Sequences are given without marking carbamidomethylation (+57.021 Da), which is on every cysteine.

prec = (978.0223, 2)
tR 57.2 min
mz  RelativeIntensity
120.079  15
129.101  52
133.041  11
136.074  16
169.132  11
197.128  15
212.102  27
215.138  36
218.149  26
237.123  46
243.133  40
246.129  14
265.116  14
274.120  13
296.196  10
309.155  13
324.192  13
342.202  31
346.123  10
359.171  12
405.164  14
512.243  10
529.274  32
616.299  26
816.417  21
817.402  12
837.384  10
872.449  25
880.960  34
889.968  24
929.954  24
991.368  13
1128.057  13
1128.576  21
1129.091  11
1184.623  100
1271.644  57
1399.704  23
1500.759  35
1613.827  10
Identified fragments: y5 = 529.274, y6 +S = 616.299, y8 +SL = 816.417, y12 = 1184.623, y13 +S = 1271.644, y14 +Q = 1399.704, y15 +T = 1500.759, y16 +L = 1613.827, b2 +EI = 243.133, b3 +V = 342.202, y5-NH3 = 512.243, b3-H2O = 324.192, a2 = 215.138
Call: EIVLTQSPGTLSLSPGERA [confident, 99%]
Chemical formula: C84H143N23O30; Explained intensity: 46%; Bonds covered: 9 of 18; Protein: Immunoglobulin kappa variable 3-20 (IGKV3-20, P01619); Taxon: Homo sapiens; Measured neutral mass: 1954.030 Da; Order not fixed by the main ion series: E1-I2, P8-L11, S12-L13, P15-A19

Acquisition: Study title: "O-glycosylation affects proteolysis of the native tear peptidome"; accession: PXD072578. Sample source (organism): Homo sapiens. The peptides were measured without protease digestion. Mass spectrometer Orbitrap Eclipse, fragmentation HCD.